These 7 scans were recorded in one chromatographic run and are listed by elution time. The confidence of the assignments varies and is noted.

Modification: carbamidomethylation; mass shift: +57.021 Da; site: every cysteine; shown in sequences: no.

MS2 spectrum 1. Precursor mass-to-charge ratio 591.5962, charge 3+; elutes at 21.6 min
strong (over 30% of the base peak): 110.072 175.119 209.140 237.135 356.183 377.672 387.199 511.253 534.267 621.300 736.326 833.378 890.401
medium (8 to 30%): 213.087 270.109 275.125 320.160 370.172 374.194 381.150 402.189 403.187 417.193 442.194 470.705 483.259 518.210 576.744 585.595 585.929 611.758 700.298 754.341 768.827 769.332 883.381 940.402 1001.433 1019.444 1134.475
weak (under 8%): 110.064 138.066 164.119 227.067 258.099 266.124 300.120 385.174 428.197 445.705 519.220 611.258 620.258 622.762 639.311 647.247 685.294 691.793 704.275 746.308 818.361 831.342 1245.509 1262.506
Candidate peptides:
* HVHHQDQ[Deamidated]GPDSFPDR, 0.99
Fragment assignments: b2-H2O++ = 110.06, imm. H = 110.07, y1 = 175.12, a2 = 209.14, PD internal = 213.09, b2 = 237.14, HQ internal = 266.12, GPD internal = 270.11, HH internal = 275.13, PDS internal = 300.12, b5++ = 320.16, b3-H2O = 356.18, y3-NH3 = 370.17, b3 = 374.19, b6++ = 377.67, HQD internal = 381.15, y3 = 387.20, HHQ internal = 403.19, y7++ = 417.19, b7++ = 442.19, y8++ = 445.71, b8++ = 470.71, a4 = 483.26, b4 = 511.25, HHQD internal = 518.21, y4 = 534.27, b10++ = 576.74, p-H2O+++ = 585.60, p-H2O+++ M+1 = 585.93, b11-H2O++ = 611.26, b11++ = 620.26, y5 = 621.30, y11-H2O++ = 622.76, b5 = 639.31, y12++ = 700.30, y6 = 736.33, b6 = 754.34, y13++ = 768.83, y13++ M+1 = 769.33, y14++ = 818.36, y7 = 833.38, b7 = 883.38, y8 = 890.40, b8 = 940.40, y9-H2O = 1001.43, y9 = 1019.44, y10 = 1134.48, y11-NH3 = 1245.51

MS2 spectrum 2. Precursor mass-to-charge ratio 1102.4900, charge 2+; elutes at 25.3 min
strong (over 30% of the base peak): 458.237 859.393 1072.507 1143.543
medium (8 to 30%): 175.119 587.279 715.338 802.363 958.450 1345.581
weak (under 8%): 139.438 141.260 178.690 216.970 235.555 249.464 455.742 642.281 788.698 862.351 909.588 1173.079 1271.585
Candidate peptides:
* EVSSQESN[Deamidated]AQANVGSQEPADR, 0.65
* EVSSQ[Deamidated]ESNAQANVGSQEPADR, 0.25
* EVSSQESNAQ[Deamidated]ANVGSQEPADR, 0.10
Too few site-determining ions to place the modification firmly.
Fragment assignments, assuming the first: y1 = 175.12, y4 = 458.24, y5 = 587.28, b6-H2O = 642.28, y6 = 715.34, y7 = 802.36, y8 = 859.39, b8 = 862.35, y9 = 958.45, y10 = 1072.51, y11 = 1143.54, y12 = 1271.59, b13 = 1345.58

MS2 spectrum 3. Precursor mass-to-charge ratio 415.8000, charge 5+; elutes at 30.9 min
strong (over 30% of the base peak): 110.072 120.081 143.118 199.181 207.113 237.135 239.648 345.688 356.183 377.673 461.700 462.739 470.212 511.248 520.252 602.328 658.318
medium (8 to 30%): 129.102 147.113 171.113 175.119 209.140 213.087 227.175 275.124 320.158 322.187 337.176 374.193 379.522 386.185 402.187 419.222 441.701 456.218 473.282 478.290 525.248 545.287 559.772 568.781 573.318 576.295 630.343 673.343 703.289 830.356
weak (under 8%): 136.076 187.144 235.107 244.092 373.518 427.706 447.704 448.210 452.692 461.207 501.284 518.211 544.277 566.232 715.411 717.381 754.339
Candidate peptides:
* HVHHQDQGPDSFPDRFR, 0.99
Fragment assignments: imm. H = 110.07, imm. F = 120.08, y1 = 175.12, SF-CO internal = 207.11, a2 = 209.14, PD internal = 213.09, SF internal = 235.11, b2 = 237.14, y3++ = 239.65, QD internal = 244.09, HH internal = 275.12, b5++ = 320.16, y2 = 322.19, y5-NH3++ = 337.18, y5++ = 345.69, b3-H2O = 356.18, b3 = 374.19, b6++ = 377.67, y9+++ = 379.52, y6++ = 419.22, b7++ = 441.70, b8-H2O++ = 461.21, b8-NH3++ = 461.70, y7++ = 462.74, b8++ = 470.21, y3 = 478.29, b4 = 511.25, HHQD internal = 518.21, y8++ = 520.25, y9-H2O++ = 559.77, y9++ = 568.78, y4-NH3 = 576.30, y5-NH3 = 673.34, b6 = 754.34

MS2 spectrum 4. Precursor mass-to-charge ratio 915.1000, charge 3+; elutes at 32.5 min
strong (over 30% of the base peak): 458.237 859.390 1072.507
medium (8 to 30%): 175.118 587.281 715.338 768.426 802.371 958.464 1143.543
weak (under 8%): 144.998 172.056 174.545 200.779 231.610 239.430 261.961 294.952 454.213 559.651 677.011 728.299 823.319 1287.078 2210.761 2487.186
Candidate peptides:
* [Acetyl]-GAELKEVSSQESNAQANVGSQEPADR, 0.90
Fragment assignments: y1 = 175.12, y4 = 458.24, y5 = 587.28, y6 = 715.34, y7 = 802.37, y8 = 859.39, y9 = 958.46, y10 = 1072.51, y11 = 1143.54

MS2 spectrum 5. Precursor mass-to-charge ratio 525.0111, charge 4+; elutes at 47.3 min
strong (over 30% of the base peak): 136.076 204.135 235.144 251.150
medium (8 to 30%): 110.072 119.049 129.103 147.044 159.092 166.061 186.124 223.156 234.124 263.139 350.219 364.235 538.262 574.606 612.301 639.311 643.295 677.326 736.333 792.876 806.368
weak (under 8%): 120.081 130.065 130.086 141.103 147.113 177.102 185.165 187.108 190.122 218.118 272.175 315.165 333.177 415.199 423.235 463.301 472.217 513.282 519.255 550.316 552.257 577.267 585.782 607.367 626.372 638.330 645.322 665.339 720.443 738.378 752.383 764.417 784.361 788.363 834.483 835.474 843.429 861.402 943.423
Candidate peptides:
* YVIHLWDLNHEGTWEGK, 0.99
Fragment assignments: imm. H = 110.07, y1-H2O = 129.10, y1-NH3 = 130.09, imm. Y = 136.08, y1 = 147.11, imm. W = 159.09, y2-H2O = 186.12, y2-NH3 = 187.11, y2 = 204.14, IH-CO internal = 223.16, a2 = 235.14, IH internal = 251.15, b2 = 263.14, y3-H2O = 315.17, y3 = 333.18, VIH internal = 350.22, IHL internal = 364.24, LWD internal = 415.20, VIHL internal = 463.30, y8++ = 472.22, b4 = 513.28, y4 = 519.26, IHLW internal = 550.32, HLWD internal = 552.26, y14+++ = 574.61, y10-NH3++ = 577.27, y10++ = 585.78, y15+++ = 612.30, b5 = 626.37, y11++ = 643.30, y16+++ = 645.32, y6 = 677.33, y12++ = 736.33, y13-NH3++ = 784.36, y7-H2O = 788.36, y13++ = 792.88, y7 = 806.37, y14++ = 861.40, y8 = 943.42

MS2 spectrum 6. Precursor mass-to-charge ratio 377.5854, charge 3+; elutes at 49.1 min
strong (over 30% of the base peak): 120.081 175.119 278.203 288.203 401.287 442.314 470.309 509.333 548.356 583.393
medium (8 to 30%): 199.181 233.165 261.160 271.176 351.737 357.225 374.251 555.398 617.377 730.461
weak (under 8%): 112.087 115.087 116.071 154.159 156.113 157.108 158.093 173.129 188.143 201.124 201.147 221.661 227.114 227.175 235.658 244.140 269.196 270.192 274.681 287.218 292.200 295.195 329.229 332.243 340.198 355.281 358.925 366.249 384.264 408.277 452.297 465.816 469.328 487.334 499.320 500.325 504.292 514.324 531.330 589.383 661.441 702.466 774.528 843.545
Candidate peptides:
* LSRLIFLLR, 0.99
Fragment assignments: imm. R-NH3 = 112.09, imm. F = 120.08, y1-H2O = 157.11, y1-NH3 = 158.09, a2 = 173.13, y1 = 175.12, LI-CO internal = 199.18, b2 = 201.12, y3++ = 201.15, LI internal = 227.18, IF-CO internal = 233.17, b4++ = 235.66, SR internal = 244.14, IF internal = 261.16, y2-H2O = 270.19, y2-NH3 = 271.18, y4++ = 274.68, y2 = 288.20, b5++ = 292.20, a3 = 329.23, b3-NH3 = 340.20, b3 = 357.23, y3-NH3 = 384.26, y3 = 401.29, a4 = 442.31, b4-H2O = 452.30, y7++ = 465.82, b4 = 470.31, y8-H2O++ = 500.33, y8++ = 509.33, y4-NH3 = 531.33, y4 = 548.36, a5 = 555.40, b5 = 583.39, y5 = 661.44, a6 = 702.47, b6 = 730.46, y6 = 774.53, b7 = 843.55

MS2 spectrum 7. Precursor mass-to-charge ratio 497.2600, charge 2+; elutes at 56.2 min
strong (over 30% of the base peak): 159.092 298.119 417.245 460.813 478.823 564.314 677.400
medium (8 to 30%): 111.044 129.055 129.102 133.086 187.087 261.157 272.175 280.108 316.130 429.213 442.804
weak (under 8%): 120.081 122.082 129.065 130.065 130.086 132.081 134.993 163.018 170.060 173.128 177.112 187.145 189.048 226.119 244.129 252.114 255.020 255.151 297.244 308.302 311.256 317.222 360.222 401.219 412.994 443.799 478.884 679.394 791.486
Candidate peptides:
* [Carbamyl]-SWLFGVNK, 0.99
Fragment assignments: imm. F = 120.08, y1-H2O = 129.10, y1-NH3 = 130.09, imm. W = 159.09, y2-NH3 = 244.13, y2 = 261.16, y3 = 360.22, y4 = 417.25, y5 = 564.31, y6 = 677.40

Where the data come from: Sample species: Homo sapiens. Proteins were cut into peptides with trypsin. Frag. method: HCD.